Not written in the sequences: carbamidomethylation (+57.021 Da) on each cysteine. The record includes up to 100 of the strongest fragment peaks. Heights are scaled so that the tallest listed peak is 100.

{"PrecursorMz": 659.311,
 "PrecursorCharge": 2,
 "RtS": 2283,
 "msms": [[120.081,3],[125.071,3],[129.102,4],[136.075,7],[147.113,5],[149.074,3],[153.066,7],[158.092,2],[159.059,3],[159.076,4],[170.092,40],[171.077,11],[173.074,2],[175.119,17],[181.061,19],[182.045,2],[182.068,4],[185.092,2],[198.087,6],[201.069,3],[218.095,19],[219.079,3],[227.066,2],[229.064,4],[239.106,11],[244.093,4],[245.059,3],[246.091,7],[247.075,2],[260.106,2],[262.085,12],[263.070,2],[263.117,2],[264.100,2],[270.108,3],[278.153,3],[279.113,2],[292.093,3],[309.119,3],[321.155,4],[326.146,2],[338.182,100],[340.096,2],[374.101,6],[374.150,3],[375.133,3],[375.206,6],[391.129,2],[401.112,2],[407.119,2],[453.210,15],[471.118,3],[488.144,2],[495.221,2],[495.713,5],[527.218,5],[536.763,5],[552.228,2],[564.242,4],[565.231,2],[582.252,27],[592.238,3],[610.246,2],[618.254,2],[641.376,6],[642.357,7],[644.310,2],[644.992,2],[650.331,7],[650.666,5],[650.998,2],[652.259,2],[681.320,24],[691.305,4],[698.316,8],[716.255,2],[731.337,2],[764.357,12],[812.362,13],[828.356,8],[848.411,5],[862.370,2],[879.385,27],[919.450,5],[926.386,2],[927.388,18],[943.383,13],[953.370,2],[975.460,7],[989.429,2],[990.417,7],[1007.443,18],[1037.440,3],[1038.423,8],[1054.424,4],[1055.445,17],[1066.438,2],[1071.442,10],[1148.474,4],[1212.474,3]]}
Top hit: TGSPPFSGPDPMK
Probability: 85%
Mods: none | Molecular formula: C58H88N14O19S | Calculated mass: 1316.6071 Da | Share of listed intensity explained: 6% | Bonds covered: 8 of 12 | Source protein: cGMP-dependent protein kinase 1 (PRKG1, Q13976) | Location: 553-565 | Protein's organism: Homo sapiens | Observed mass: 1316.607 Da | Peptide ends: one end was not made by the enzyme
Explained peaks: {"F immonium": 120.081, "y1-H2O": 129.102, "y1": 147.113, "b2": 159.076, "y2": 278.153, "y3": 375.206, "y10++": 536.763, "y6": 644.310, "b8": 731.337, "y9": 975.460}

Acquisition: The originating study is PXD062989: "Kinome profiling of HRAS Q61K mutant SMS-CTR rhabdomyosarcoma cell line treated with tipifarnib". Sample from Homo sapiens. Digestion was done with trypsin. The instrument in this experiment was Q Exactive HF; ions were fragmented by HCD.